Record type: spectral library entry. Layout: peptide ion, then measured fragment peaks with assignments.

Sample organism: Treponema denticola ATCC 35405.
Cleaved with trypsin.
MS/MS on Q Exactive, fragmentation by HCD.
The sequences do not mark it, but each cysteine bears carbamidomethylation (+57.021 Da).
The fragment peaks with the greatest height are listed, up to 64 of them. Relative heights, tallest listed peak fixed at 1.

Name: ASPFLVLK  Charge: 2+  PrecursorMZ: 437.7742
<pre>
120.072 / 0.02
120.081 / 0.47 [imm F]
128.107 / 0.02
129.102 / 0.64 [y1-H2O]
130.066 / 0.02
130.086 / 0.41 [y1-NH3]
131.082 / 0.59 [a2]
136.076 / 0.07
141.102 / 0.15
146.097 / 0.07
147.113 / 0.60 [y1]
157.098 / 0.09
158.092 / 0.02
159.077 / 0.31 [b2]
159.092 / 0.06
166.061 / 0.04
167.082 / 0.06
169.098 / 0.13
171.113 / 0.06
173.128 / 0.04
175.119 / 0.11
183.150 / 0.10
185.092 / 0.04
185.165 / 0.12
191.118 / 0.04
195.077 / 0.02
200.140 / 0.06
207.124 / 0.05
211.145 / 0.06
213.124 / 0.02
213.160 / 0.18
217.134 / 0.58
226.155 / 0.06
233.165 / 0.09
235.121 / 0.13
242.150 / 0.04
242.186 / 0.10 [y2-H2O]
244.166 / 0.23
245.129 / 0.92
254.150 / 0.02
260.197 / 0.51 [y2]
261.160 / 0.30
268.165 / 0.05
294.182 / 0.02
315.207 / 0.02
339.203 / 0.05
344.196 / 0.04
358.213 / 1.00 [int PFL]
358.739 / 0.30 [y6++]
359.269 / 0.23 [y3]
360.229 / 0.22 [int FLV]
383.192 / 0.12
429.287 / 0.20
445.317 / 0.02
455.230 / 0.02
457.282 / 0.28 [int PFLV]
472.350 / 0.28 [y4]
482.219 / 0.04
520.251 / 0.02
542.370 / 0.04
570.365 / 0.06 [int PFLVL]
617.302 / 0.05
619.418 / 0.38 [y5]
716.472 / 0.16 [y6]
</pre>
Estimated probability: 99%

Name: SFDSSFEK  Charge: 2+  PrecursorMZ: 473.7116
<pre>
120.081 / 0.71 [imm F]
129.066 / 0.04
129.102 / 0.49 [y1-H2O]
130.086 / 0.24 [y1-NH3]
133.043 / 0.02
136.076 / 0.14
143.118 / 0.03
144.081 / 0.06
147.113 / 0.31 [y1]
153.102 / 0.03
157.134 / 0.03
158.092 / 0.03
162.092 / 0.14
173.129 / 0.03
175.119 / 0.13
183.113 / 0.03
185.056 / 0.02
187.108 / 0.02
187.144 / 0.16
197.129 / 0.04
199.180 / 0.03
200.140 / 0.02
201.124 / 0.06
204.135 / 0.02
207.113 / 1.00 [a2]
213.123 / 0.10
215.102 / 0.02
215.139 / 0.04
217.080 / 0.03
228.135 / 0.07
235.108 / 0.10 [b2]
236.103 / 0.03
240.134 / 0.08
241.118 / 0.04
242.187 / 0.03
246.181 / 0.06
254.077 / 0.05
255.146 / 0.02
258.145 / 0.16 [y2-H2O]
260.197 / 0.06
263.103 / 0.03 [int FD]
272.088 / 0.13
276.155 / 0.10 [y2]
277.119 / 0.04 [int FE]
286.141 / 0.03
288.203 / 0.03
290.096 / 0.04
304.130 / 0.03
307.144 / 0.09
346.125 / 0.03
419.158 / 0.04 [b4-H2O]
420.226 / 0.02
423.224 / 0.07 [y3]
427.182 / 0.03
510.257 / 0.04 [y4]
540.306 / 0.02
552.327 / 0.04
553.328 / 0.05
597.291 / 0.10 [y5]
624.405 / 0.04
652.397 / 0.03
694.303 / 0.03 [y6-H2O]
712.315 / 0.15 [y6]
733.373 / 0.02
</pre>
Estimated probability: 99%

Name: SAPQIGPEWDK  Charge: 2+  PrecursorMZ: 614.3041
<pre>
120.081 / 0.19
127.087 / 0.07
129.066 / 0.09
129.102 / 0.98 [y1-H2O]
130.065 / 0.06
130.087 / 0.42 [y1-NH3]
131.082 / 0.26 [a2]
136.076 / 0.54
141.102 / 0.08
145.097 / 0.06
147.113 / 0.59 [y1]
155.082 / 0.10
157.134 / 0.36
159.077 / 0.08 [b2]
159.092 / 0.11 [imm W]
169.097 / 0.12
173.128 / 0.06
175.119 / 0.16
185.129 / 0.23
187.107 / 0.08
197.128 / 0.08
198.124 / 0.21
199.181 / 0.06
201.124 / 0.08
214.155 / 0.06
215.139 / 0.13
218.150 / 0.06
226.119 / 1.00
227.103 / 0.15
243.131 / 0.06
244.130 / 0.13 [y2-H2O]
260.197 / 0.13
262.140 / 0.17 [y2]
284.125 / 0.22 [int GPE]
339.202 / 0.12 [int PQI]
357.215 / 0.07
442.205 / 0.06
444.247 / 0.12
448.219 / 0.27 [y3]
456.187 / 0.09
470.204 / 0.07 [int GPEW]
477.738 / 0.06 [y8-H2O++]
526.757 / 0.07 [y9-NH3++]
528.209 / 0.10 [int PEWD]
535.268 / 0.07 [y9++]
581.837 / 0.08
585.227 / 0.08
602.315 / 0.11
673.354 / 0.12
674.314 / 0.19 [y5]
688.343 / 0.07
689.340 / 0.08
731.336 / 0.52 [y6]
753.340 / 0.07
784.387 / 0.10
790.390 / 0.08
844.416 / 0.39 [y7]
854.394 / 0.11
875.482 / 0.09
903.478 / 0.08
912.444 / 0.06
930.454 / 0.10
955.454 / 0.18 [y8-NH3]
1043.537 / 0.07
</pre>
Estimated probability: 99%